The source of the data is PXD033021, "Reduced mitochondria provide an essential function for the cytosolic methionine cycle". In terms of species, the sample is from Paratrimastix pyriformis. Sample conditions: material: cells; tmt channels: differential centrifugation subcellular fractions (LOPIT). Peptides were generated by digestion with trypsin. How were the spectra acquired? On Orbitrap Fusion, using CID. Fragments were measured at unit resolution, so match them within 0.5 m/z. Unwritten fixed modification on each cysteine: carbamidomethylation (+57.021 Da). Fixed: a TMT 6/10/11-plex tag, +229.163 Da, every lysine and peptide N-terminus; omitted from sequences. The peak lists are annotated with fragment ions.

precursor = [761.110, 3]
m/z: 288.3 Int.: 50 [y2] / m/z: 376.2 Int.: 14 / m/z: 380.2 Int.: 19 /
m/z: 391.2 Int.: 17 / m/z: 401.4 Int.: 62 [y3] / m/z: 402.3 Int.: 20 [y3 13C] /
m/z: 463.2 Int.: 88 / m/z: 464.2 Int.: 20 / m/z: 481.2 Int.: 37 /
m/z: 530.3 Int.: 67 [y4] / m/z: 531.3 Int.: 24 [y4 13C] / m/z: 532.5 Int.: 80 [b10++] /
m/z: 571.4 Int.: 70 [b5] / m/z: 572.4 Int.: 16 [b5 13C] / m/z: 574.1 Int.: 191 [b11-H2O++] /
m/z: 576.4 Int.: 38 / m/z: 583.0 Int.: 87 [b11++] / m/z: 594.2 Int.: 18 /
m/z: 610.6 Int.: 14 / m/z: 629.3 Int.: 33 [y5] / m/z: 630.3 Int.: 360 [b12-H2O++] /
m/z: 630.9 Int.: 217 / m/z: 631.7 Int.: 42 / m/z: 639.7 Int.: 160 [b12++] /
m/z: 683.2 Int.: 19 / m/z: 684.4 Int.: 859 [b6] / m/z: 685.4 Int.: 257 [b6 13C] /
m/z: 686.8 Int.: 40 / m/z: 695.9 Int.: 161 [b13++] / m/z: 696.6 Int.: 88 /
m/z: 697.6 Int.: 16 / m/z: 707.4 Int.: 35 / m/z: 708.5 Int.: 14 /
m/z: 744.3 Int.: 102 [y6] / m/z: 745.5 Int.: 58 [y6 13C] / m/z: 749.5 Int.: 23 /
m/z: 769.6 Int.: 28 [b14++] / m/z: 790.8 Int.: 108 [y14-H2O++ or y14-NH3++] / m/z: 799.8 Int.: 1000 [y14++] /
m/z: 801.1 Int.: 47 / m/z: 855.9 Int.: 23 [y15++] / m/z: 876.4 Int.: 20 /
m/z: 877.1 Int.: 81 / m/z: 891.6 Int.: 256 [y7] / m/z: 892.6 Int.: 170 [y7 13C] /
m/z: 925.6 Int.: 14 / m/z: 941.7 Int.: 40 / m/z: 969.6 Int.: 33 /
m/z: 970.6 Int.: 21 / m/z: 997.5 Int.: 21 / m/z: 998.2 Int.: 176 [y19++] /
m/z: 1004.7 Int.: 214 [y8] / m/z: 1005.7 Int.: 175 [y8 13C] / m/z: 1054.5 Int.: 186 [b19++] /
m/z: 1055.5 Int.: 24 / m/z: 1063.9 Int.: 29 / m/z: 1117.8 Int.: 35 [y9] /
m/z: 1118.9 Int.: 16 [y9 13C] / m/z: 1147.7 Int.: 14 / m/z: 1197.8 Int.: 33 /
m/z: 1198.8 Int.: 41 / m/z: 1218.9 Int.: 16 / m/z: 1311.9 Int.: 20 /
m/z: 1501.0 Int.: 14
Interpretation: GAGGVIPPNATLIFDVELLR 99%
PTMs: only the fixed ones
Formula: C102[13C]4H174N25[15N]O29
Bonds covered: 13 of 19
Species: Paratrimastix pyriformis
Residues whose order the peaks leave open: A2-V5, P7-A10